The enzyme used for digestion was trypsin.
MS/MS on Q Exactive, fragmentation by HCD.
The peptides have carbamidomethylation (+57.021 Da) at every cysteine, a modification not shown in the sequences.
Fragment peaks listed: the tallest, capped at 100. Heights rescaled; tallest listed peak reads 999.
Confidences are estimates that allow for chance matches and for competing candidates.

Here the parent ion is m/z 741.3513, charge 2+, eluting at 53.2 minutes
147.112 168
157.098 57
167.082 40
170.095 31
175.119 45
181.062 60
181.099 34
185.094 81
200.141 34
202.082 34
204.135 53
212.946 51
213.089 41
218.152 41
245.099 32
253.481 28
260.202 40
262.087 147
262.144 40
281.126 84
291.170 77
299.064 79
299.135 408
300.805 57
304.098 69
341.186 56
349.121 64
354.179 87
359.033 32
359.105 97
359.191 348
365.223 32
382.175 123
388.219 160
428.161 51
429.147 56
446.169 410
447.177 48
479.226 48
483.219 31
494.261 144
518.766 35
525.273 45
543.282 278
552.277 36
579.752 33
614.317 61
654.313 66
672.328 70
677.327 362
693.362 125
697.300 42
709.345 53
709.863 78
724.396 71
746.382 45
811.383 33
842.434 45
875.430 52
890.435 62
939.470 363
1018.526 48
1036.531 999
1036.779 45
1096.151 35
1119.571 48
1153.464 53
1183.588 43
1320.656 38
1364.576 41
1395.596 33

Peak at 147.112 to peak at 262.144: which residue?
The step is 115.032; aspartate (D) has residue mass 115.027 and matches it.

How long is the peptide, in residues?
The peptide has 14 residues.

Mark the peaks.
147.112: y1
262.144: y2
359.191: y3
543.282: y5
672.328: y6
842.434: y8
939.470: y9
1036.531: y10
518.766: y10++
1183.588: y11
185.094: b2
299.135: b3
446.169: b4
697.300: b7
341.186: y3-H2O
525.273: y5-H2O
654.313: y6-H2O
1018.526: y10-H2O
1119.571: y11-CH4SO
167.082: b2-H2O
281.126: b3-H2O
382.175: b4-CH4SO
428.161: b4-H2O
429.147: b4-NH3
479.226: b5-CH4SO
746.382: b8-CH4SO
875.430: b9-CH4SO
157.098: a2
202.082: internal SN
213.089: internal PD
262.087: internal NM(ox)
349.121: internal SNM(ox)
494.261: internal PPGIE

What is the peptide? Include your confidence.
PSNM(ox)PPGIEPSPDK
ID confidence: 99%